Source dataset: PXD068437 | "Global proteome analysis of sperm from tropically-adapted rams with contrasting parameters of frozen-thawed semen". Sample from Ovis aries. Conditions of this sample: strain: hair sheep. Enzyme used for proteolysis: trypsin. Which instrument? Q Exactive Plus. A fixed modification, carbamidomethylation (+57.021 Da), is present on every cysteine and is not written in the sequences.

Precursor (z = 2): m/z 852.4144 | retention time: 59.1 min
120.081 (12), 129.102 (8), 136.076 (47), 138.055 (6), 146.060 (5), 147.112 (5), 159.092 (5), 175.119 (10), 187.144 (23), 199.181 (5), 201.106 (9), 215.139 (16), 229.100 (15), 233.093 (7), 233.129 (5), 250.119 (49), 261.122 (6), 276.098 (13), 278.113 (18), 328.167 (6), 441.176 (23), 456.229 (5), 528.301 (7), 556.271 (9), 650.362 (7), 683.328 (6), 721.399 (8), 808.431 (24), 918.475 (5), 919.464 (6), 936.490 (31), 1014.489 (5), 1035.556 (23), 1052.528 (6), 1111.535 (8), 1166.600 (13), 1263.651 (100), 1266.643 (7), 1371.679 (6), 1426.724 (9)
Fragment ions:
175.119 y1+
650.362 y5+
721.399 y6+
808.431 y7+
936.490 y8+
1035.556 y9+
1166.600 y10+
1263.651 y11+
1426.724 y12+
278.113 b2+
441.176 b3+
918.475 y8-H2O+
919.464 y8-NH3+
250.119 a2+
201.106 PM-CO internal
229.100 PM internal
233.129 YP-CO internal
261.122 YP internal
328.167 PMV internal
456.229 PMVQ internal
120.081 imm(F)
136.076 imm(Y)
Best candidate: NYYPMVQSAFIQSR
ID confidence: 0.99
Close rivals: none close
Mods: none | Molecular formula: C77H114N20O22S | Calculated monoisotopic mass: 1702.8137 Da | Precursor mass error: +0.3 ppm | Intensity explained: 75% | Bond coverage: 9 of 13 | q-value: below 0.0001 | Observed mass: 1702.814 Da | Order not fixed by the main ion series: N1-Y2, F10-S13